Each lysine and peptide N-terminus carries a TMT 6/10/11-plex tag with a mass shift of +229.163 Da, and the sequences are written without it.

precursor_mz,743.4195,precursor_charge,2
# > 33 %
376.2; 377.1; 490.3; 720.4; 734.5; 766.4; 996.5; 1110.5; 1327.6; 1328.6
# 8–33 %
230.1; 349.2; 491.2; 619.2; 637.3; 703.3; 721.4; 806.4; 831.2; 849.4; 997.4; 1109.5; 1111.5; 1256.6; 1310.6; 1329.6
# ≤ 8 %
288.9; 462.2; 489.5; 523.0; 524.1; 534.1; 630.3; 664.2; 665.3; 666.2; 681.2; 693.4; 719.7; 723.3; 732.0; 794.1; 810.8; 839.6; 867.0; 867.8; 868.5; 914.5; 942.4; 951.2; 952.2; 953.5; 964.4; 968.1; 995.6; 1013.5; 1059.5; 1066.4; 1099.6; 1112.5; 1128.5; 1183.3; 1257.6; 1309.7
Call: FLTEFQDK (very strong, 98%)
PTMs: only the fixed ones | Elemental formula: C64[13C]8H110N12[15N]2O19 | Monoisotopic mass: 1484.8281 Da | Cleavages seen: 6 of 7 | Protein: Serine protease HTRA3 (HTRA3, P83110) | Organism: Homo sapiens | Observed mass: 1484.824 Da | Order taken from the database: T3-E4
Fragment annotation:
a1	349.2
y1	376.2
a2	462.2
b2	490.3
y3	619.2
b4-17	703.3
b4	720.4
b4 iso1	721.4
precursor-18^2	734.5
y4	766.4
b5-18	849.4
b6	995.6
y6	996.5
y6 iso1	997.4
y7	1109.5
b7	1110.5
b7 iso1	1111.5

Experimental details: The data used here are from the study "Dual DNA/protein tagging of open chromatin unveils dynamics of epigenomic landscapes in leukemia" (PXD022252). Sample from Homo sapiens. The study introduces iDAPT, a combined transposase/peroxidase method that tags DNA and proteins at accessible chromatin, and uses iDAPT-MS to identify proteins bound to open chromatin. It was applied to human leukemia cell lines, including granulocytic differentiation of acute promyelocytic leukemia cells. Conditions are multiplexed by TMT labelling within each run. Experimental condition: material: nuclear lysate; extract: streptavidin enrichment of biotin-tagged chromatin proteins. The protease used was trypsin. Fragment spectra were generated by CID and measured on LTQ Orbitrap. Fragment tolerance: 0.5 m/z.